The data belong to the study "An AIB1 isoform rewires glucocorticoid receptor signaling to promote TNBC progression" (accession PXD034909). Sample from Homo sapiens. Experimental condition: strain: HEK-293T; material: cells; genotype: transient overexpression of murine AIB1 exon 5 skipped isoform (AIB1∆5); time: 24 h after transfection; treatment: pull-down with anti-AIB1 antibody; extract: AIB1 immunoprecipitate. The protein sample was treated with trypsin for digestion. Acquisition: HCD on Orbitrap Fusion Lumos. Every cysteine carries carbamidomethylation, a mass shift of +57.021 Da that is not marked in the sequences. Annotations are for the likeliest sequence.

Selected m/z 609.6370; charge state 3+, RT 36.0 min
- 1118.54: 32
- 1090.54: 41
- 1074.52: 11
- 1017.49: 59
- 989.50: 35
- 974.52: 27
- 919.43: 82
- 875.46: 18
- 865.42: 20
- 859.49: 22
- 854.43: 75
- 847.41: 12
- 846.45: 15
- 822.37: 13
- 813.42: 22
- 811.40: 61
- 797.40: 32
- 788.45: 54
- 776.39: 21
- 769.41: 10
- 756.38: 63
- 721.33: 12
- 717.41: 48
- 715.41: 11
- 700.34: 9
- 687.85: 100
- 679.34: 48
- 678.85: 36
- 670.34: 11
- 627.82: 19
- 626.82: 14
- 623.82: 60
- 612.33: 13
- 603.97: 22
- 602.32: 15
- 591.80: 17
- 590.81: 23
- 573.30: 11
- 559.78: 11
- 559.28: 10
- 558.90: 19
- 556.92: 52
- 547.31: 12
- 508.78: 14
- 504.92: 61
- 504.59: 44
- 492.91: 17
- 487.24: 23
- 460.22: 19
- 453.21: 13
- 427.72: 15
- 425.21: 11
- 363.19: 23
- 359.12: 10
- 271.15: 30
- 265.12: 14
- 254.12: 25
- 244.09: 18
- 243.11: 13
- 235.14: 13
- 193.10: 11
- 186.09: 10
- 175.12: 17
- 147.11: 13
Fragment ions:
175.12 y1+
508.78 y8++
573.30 y9++
623.82 y10++
687.85 y11++
756.38 y12++
504.59 y12+++
453.21 b4+
700.34 y5-NH3+
813.42 y6-NH3+
678.85 y11-H2O++
679.34 y11-NH3++
425.21 a4+
603.97 p-NH3+++
504.92 y12+++ 13C
Proposed peptide: DSLHQTESVLEEQRR, good
Mods: none; Molecular formula: C74H123N25O29; Share of listed intensity explained: 31%; Bonds covered: 6 of 14; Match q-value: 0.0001; Species: Homo sapiens; Order not fixed by the main ion series: D1-L3, S8-R14